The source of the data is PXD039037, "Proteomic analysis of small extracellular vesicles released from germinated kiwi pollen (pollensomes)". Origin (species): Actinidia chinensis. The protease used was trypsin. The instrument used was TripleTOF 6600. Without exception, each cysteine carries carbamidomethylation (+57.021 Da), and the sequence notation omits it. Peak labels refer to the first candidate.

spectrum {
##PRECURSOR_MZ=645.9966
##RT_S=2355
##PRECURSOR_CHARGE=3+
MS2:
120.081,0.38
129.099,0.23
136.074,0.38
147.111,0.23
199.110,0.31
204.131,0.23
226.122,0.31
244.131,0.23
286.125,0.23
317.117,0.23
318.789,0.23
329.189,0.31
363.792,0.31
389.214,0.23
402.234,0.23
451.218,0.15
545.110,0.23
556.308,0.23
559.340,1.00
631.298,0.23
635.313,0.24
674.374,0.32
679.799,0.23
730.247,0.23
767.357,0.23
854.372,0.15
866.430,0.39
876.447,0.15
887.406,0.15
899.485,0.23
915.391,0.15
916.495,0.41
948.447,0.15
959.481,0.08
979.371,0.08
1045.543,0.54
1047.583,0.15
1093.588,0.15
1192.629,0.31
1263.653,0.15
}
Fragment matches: 147.111 = y1 +K; 559.340 = y5; 674.374 = y6 +D; 916.495 = y8 +EI; 1045.543 = y9 +E; 1192.629 = y10 +F; 1263.653 = y11 +A; 244.131 = b3 +ATA; 899.485 = y8-NH3; 226.122 = b3-H2O; 120.081 = imm F
Candidate peptides:
1. ATALAMNAFEEIDPTITK (90%)
Mods: none; Calculated monoisotopic mass: 1934.9659 Da; Error: +1.1 ppm; Cleavages seen: 8 of 17; Taxon: Actinidia chinensis; Order not fixed by the main ion series: A1-A3, L4-N7, E11-I12, P14-T17